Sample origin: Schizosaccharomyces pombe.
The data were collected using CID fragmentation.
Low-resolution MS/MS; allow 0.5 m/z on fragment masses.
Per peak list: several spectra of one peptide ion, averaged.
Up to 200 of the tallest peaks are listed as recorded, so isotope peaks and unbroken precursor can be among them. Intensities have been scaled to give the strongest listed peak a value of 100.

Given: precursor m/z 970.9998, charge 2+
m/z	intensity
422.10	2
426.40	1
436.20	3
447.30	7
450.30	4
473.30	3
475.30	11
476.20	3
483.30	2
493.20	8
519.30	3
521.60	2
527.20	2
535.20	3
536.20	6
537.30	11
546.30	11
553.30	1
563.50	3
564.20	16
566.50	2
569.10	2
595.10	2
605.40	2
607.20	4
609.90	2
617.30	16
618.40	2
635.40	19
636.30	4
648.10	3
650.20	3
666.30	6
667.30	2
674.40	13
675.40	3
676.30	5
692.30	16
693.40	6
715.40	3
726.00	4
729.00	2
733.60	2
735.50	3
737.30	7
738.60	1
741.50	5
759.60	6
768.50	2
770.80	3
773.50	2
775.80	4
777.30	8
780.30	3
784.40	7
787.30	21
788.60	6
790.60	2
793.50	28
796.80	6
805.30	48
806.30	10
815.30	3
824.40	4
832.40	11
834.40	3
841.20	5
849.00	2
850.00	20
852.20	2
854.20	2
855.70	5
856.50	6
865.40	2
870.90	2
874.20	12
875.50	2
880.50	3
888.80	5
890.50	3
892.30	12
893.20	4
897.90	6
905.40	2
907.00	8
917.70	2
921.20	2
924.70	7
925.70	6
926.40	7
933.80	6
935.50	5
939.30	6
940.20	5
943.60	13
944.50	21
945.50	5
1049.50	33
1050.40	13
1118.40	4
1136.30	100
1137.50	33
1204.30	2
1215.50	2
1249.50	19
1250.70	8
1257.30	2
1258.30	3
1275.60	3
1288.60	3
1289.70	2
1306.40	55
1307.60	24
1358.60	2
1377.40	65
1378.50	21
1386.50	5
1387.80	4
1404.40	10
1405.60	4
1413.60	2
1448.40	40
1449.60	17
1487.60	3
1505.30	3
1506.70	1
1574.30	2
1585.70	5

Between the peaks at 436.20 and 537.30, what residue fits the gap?
Here the gap is 101.10, a match for threonine (T) with its residue mass of 101.05.

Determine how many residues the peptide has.
Residues: 19.

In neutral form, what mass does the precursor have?
Neutral mass: 1939.985 Da; formula: (m/z − 1.00728) × 2.

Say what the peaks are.
y4 = 436.20, y5 = 537.30, y6 = 666.30, y7 = 737.30, y10 = 1049.50, y11 = 1136.30, y12 = 1249.50, y13 = 1306.40, y14 = 1377.40, y15 = 1448.40, y16 = 1585.70, y16^2 = 793.50, y17^2 = 850.00, b4 = 493.20, b5 = 564.20, b6 = 635.40, b7 = 692.30, b8 = 805.30, b9 = 892.30, b13 = 1275.60, b14 = 1404.40, y11-18 = 1118.40, b4-18 = 475.30, b5-18 = 546.30, b6-18 = 617.30, b7-18 = 674.40, b8-18 = 787.30, b9-18 = 874.20, b14-18 = 1386.50, b15-18 = 1487.60, a5 = 536.20, a6 = 607.20, a8 = 777.30, b4-18 isotope = 476.20, b6-18 isotope = 618.40, b6 isotope = 636.30, y6 isotope = 667.30, b7-18 isotope = 675.40, b7 isotope = 693.40, b8 isotope = 806.30, b9 isotope = 893.20, y10 isotope = 1050.40, y11 isotope = 1137.50, y12 isotope = 1250.70, y13 isotope = 1307.60, y14 isotope = 1378.50, b14 isotope = 1405.60, y15 isotope = 1449.60

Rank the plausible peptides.
EILHAAGISSPQAETSTTK
Posterior probability: 99%
Not ruled out: n/a

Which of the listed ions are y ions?
y4, y5, y6, y7, y10, y11, y12, y13, y14, y15, y16 and y17.

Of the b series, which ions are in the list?
b4, b5, b6, b7, b8, b9, b13 and b14.

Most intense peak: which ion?
The ion y11 accounts for m/z 1136.30: the last 11 residues (SSPQAETSTTK), charge 1+.